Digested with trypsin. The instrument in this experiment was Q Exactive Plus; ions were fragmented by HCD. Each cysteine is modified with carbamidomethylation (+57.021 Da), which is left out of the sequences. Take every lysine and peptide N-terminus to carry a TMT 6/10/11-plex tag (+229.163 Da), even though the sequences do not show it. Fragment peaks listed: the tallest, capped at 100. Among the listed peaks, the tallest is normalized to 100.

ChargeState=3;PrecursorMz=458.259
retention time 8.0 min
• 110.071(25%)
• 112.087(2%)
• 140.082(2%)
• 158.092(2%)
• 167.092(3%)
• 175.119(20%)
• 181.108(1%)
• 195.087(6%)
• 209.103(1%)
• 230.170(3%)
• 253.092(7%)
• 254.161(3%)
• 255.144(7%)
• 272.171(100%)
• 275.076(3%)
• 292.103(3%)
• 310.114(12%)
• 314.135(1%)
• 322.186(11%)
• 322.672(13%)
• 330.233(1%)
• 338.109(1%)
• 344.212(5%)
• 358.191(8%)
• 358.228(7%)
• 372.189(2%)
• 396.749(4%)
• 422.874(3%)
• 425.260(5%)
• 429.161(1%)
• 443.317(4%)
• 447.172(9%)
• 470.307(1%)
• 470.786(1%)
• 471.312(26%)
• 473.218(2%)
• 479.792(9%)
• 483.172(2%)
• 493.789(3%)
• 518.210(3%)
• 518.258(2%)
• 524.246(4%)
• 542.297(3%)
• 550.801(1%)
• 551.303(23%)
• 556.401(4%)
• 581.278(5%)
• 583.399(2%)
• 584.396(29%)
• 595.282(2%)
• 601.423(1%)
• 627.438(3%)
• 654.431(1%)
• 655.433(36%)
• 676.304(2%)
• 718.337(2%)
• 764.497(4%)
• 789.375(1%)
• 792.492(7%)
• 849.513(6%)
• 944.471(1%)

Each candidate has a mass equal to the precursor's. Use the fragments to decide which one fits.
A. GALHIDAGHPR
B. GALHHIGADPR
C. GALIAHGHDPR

GALIAHGHDPR, option C. Counting the matched b and y ions gives 5 for A, 6 for B and 15 for C.

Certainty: 99%
Assignments: 110.071 Imm-H, 112.087 Imm-R-NH3, 158.092 y1-NH3, 167.092 HG-CO internal, 175.119 y1, 181.108 AH-CO internal, 195.087 HG internal, 209.103 AH internal, 230.170 cleaved tag, 253.092 HD internal, 254.161 y2-H2O, 255.144 y2-NH3, 272.171 y2, 310.114 GHD internal, 322.186 IAH internal, 330.233 a2, 358.228 b2, 396.749 b6 2+, 425.260 b7 2+, 443.317 a3, 447.172 HGHD internal, 471.312 b3, 493.789 b8 2+, 542.297 b9-H2O 2+, 551.303 b9 2+, 556.401 a4, 581.278 y5, 584.396 b4, 627.438 a5, 655.433 b5, 718.337 y6, 764.497 a6, 789.375 y7, 792.492 b6, 849.513 b7